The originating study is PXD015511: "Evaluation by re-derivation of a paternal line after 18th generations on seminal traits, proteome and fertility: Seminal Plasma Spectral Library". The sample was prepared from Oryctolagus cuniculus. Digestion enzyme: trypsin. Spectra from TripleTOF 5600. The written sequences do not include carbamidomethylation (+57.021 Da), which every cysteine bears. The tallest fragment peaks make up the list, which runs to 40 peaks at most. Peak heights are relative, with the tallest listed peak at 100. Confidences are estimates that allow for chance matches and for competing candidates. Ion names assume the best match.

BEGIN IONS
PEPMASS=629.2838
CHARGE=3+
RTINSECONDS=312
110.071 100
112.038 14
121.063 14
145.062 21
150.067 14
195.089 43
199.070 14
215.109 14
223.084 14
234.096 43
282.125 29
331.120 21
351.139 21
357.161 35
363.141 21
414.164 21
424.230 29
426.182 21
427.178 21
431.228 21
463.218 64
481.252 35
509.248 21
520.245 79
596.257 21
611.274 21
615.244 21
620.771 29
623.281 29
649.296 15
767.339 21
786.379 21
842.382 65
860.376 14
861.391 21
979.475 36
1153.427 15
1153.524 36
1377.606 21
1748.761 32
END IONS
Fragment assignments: 463.218 y5; 520.245 y6 +G; 842.382 y9 +GQH; 1153.524 y12 +SSH; 620.771 y13(2+) +S; 1377.606 y14 +H; 1748.761 y19; 195.089 b2 +HG; 282.125 b3 +S; 509.248 b6 +GLG; 767.339 y8-18; 481.252 a6; 623.281 parent-18(3+); 145.062 internal GS; 110.071 imm. H
Peptide call: HGSGLGHSSSHGQHGSGSGR
Estimated confidence: fairly confident
Modified residues: none
Calculated mass: 1884.8324 Da
Explained intensity: 54%
Cleavages seen: 9 of 19
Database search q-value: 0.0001
Taxon: Homo sapiens
Observed mass: 1884.830 Da